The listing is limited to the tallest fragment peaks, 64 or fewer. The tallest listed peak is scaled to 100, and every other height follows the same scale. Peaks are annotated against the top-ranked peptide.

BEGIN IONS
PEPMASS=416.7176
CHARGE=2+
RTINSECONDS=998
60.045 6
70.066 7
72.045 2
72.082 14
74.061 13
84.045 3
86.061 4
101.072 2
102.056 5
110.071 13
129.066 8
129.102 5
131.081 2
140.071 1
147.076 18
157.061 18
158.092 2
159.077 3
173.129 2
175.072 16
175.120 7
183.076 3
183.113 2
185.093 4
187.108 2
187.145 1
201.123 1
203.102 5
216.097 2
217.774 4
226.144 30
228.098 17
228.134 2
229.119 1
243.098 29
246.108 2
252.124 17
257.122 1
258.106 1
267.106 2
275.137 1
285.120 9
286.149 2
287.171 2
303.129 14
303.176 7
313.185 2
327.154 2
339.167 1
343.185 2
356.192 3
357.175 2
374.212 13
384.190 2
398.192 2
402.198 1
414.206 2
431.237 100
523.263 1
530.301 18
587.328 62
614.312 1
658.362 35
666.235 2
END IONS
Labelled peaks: 60.05 (a1), 72.08 (Imm-V), 101.07 (int. AG-28), 129.07 (int. AG), 131.08 (int. SA-28), 147.08 (a2), 157.06 (b2-18), 158.09 (y1-17), 159.08 (int. SA), 175.07 (b2), 175.12 (y1), 216.10 (int. SAG), 228.10 (b3-18), 228.13 (int. AGV), 246.11 (b3), 257.12 (int. GAAG), 275.14 (a4), 285.12 (b4-18), 286.15 (y3-17), 303.13 (b4), 303.18 (y3), 374.21 (y4), 384.19 (b5-18), 402.20 (b5), 414.21 (y5-17), 431.24 (y5), 530.30 (y6), 587.33 (y7), 658.36 (y8)
Call: SSAGVGAAGR (prob. 99%)
PTMs: none | Molecular formula: C32H57N13O13 | Monoisotopic mass: 831.4199 Da | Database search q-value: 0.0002 | Source protein: Sorting nexin-18 (SNX18, Q96RF0) | Protein positions: 183-192 | Organism: Homo sapiens | Precursor neutral mass: 831.421 Da

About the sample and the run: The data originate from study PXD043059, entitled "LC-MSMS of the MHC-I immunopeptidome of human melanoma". organism=Homo sapiens. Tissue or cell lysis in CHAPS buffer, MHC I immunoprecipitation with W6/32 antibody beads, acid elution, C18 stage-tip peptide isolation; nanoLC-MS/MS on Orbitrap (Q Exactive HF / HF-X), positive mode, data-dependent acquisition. Experimental condition: extract: MHC class I immunoprecipitated peptides. Peptides analyzed as is, no protease digest.